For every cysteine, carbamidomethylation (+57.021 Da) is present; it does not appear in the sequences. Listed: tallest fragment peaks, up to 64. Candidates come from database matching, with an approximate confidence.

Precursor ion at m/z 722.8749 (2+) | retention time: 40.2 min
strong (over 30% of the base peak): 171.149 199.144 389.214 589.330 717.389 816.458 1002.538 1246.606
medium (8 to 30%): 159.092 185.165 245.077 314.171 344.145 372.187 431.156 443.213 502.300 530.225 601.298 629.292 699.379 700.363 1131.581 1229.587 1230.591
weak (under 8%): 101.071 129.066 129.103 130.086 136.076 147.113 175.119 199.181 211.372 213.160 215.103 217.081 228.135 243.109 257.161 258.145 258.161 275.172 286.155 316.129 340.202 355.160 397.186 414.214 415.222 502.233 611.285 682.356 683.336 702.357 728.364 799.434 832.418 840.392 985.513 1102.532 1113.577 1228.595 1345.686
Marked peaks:
147.113 y1 +K
275.172 y2 +Q
389.214 y3 +N
502.300 y4 +I
589.330 y5 +S
717.389 y6 +Q
816.458 y7 +V
1002.538 y8 +W
1131.581 y9 +E
1246.606 y10 +D
1345.686 y11 +V
199.144 b2 +VV
314.171 b3 +D
443.213 b4 +E
629.292 b5 +W
728.364 b6 +V
129.103 y1-H2O
130.086 y1-NH3
257.161 y2-H2O
258.145 y2-NH3
372.187 y3-NH3
699.379 y6-H2O
700.363 y6-NH3
799.434 y7-NH3
985.513 y8-NH3
1113.577 y9-H2O
1228.595 y10-H2O
1229.587 y10-NH3
611.285 b5-H2O
171.149 a2
415.222 a4
601.298 a5
215.103 int. VD
217.081 int. DE-CO
228.135 int. VQ
243.109 int. NQ
245.077 int. DE
258.161 int. WV-CO
286.155 int. WV
316.129 int. EW
344.145 int. VDE
414.214 int. WVQ
431.156 int. DEW
530.225 int. VDEW
101.071 imm. Q
159.092 imm. W
1230.591 y10-NH3 M+1
Best hit: VVDEWVQSINQK
Confidence: confident, 99%
Competing matches: -
Molecular formula: C64H101N17O21 | Calculated monoisotopic mass: 1443.7358 Da | Share of listed intensity explained: 91% | Bond coverage: 11 of 11 | Source protein: Uncharacterized oxidoreductase sll0816 (sll0816, P74041) | Residues: 319-330 | Neutral mass: 1443.735 Da | Stretches of unproven order: none

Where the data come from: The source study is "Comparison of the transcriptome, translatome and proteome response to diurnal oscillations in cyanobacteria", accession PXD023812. The sample was obtained from Synechocystis sp. PCC 6803 substr. GT-I. Sample details: strain: PCC 6803 substrain GT-I; material: cells; medium: BG-11; setting: turbidostat photobioreactor, artificial day-night light regime, 7% CO2. Enzyme used for proteolysis: trypsin. Mass spectrometer: Q Exactive HF. Fragmentation method: HCD.